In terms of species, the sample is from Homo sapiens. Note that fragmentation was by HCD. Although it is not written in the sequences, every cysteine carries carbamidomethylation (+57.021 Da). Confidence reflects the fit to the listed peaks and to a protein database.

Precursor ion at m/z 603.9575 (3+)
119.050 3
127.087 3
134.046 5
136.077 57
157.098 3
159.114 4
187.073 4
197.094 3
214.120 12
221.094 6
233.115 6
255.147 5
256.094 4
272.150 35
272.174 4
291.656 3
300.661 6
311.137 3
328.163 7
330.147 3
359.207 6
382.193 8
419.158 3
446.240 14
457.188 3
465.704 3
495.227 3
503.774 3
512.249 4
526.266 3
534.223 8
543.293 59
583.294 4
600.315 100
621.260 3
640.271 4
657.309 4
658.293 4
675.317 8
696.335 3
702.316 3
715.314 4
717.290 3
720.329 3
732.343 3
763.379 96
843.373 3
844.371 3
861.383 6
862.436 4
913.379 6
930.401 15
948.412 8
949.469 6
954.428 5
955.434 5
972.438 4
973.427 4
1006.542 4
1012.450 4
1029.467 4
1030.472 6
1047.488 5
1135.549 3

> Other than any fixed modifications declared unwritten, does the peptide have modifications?
The answer is no.

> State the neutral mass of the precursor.
Taking the proton mass 1.00728 off the m/z and then multiplying by 3 gives 1808.851 Da.

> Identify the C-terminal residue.
Arginine (R).

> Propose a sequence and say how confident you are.
- VNNPSYGESVYGPSSPR	high

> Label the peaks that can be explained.
y2 272.174; y3 359.207; y4 446.240; y5 543.293; y5 2+ 272.150; y6 600.315; y6 2+ 300.661; y7 763.379; y7 2+ 382.193; y11 1135.549; b2 214.120; b3 328.163; b5 512.249; b6 675.317; b7 732.343; b8 861.383; b9 948.412; b10 1047.488; y2-NH3 255.147; y5-NH3 526.266; y6-NH3 583.294; y6-H2O 2+ 291.656; b2-NH3 197.094; b3-NH3 311.137; b5-NH3 495.227; b6-H2O 657.309; b6-NH3 658.293; b7-NH3 715.314; b8-H2O 843.373; b9-H2O 930.401; b10-H2O 1029.467; int(GE) 187.073; int(YG) 221.094; int(PSYGE) 534.223; int(PSYGES) 621.260; Y immonium 136.077

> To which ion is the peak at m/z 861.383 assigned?
Assignment for m/z 861.383: b8, i.e. the first 8 residues (VNNPSYGE), charge 1+.